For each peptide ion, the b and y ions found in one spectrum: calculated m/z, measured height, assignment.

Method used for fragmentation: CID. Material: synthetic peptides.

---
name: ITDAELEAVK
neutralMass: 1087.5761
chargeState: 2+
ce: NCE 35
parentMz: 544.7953
ms2:
  - [215.139, 18, "b2"]
  - [246.181, 2, "y2"]
  - [317.218, 4, "y3"]
  - [330.166, 4, "b3"]
  - [401.203, 6, "b4"]
  - [437.729, 1, "y8(2+)"]
  - [446.261, 9, "y4"]
  - [488.253, 3, "y9(2+)"]
  - [530.246, 6, "b5"]
  - [559.345, 12, "y5"]
  - [643.330, 5, "b6"]
  - [688.388, 17, "y6"]
  - [759.425, 15, "y7"]
  - [772.372, 3, "b7"]
  - [843.409, 3, "b8"]
  - [874.452, 100, "y8"]
  - [942.478, 10, "b9"]
  - [975.499, 20, "y9"]

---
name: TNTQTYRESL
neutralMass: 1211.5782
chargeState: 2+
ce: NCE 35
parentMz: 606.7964
ms2:
  - [216.098, 34, "b2"]
  - [317.146, 9, "b3"]
  - [433.212, 6, "b7(2+)"]
  - [445.204, 9, "b4"]
  - [499.251, 100, "y8(2+)"]
  - [504.278, 38, "y4"]
  - [546.252, 12, "b5"]
  - [556.273, 3, "y9(2+)"]
  - [667.341, 34, "y5"]
  - [709.315, 6, "b6"]
  - [768.389, 59, "y6"]
  - [896.447, 25, "y7"]
  - [997.495, 69, "y8"]

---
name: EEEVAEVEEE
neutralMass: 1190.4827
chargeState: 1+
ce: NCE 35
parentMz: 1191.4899
ms2:
  - [388.135, 3, "b3"]
  - [487.203, 4, "b4"]
  - [558.241, 7, "b5"]
  - [634.257, 2, "y5"]
  - [687.283, 18, "b6"]
  - [705.294, 4, "y6"]
  - [786.352, 29, "b7"]
  - [804.362, 2, "y7"]
  - [915.394, 100, "b8"]
  - [933.405, 3, "y8"]
  - [1044.437, 67, "b9"]